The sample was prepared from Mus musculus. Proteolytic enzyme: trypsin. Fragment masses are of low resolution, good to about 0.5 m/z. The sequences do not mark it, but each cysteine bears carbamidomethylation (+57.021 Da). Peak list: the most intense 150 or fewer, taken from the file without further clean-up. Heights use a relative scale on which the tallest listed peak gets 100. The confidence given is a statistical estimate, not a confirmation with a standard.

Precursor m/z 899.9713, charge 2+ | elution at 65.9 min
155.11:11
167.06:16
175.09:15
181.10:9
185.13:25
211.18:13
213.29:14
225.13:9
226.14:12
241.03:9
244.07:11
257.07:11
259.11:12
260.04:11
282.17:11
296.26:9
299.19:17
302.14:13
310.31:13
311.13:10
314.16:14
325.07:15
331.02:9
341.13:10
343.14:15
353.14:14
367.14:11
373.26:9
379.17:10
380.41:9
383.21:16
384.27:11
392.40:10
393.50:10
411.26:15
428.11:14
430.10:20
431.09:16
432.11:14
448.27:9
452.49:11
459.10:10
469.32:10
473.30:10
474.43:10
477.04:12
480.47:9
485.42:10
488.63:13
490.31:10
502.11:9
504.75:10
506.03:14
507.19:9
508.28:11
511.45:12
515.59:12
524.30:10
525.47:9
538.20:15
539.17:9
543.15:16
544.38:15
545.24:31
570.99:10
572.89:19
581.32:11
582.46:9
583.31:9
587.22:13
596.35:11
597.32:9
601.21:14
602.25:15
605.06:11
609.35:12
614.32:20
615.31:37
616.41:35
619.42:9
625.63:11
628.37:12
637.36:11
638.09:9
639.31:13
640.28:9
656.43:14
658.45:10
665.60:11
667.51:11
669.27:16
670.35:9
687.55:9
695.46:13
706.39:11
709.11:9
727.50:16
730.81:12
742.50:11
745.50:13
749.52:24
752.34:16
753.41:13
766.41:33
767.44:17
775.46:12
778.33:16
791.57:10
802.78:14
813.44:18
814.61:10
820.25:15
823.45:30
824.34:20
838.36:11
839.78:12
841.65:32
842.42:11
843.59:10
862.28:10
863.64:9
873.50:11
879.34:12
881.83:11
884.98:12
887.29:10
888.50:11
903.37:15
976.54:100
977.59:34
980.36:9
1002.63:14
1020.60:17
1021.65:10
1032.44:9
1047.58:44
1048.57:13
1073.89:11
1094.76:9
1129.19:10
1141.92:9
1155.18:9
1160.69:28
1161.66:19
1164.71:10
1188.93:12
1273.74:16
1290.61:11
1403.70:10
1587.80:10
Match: DPPSELLAPLPPYFSR (confidence 99%)
Precursor error: -1.2 ppm
Taxon: Mus musculus
Order taken from the database: D1-E5, P9-L10, P12-S15
Matched peaks:
ion	m/z
y8	976.54
y9	1047.58
y8 isotope	977.59
y6	766.41
b8	823.45
y10	1160.69
a2	185.13
b8 isotope	824.34
y10 isotope	1161.66
y6 isotope	767.44
b7	752.34
y11	1273.74
y5	669.27
y1	175.09
y9 isotope	1048.57
b6	639.31
a3	282.17
b5-18	508.28
b4-18	379.17
y5 isotope	670.35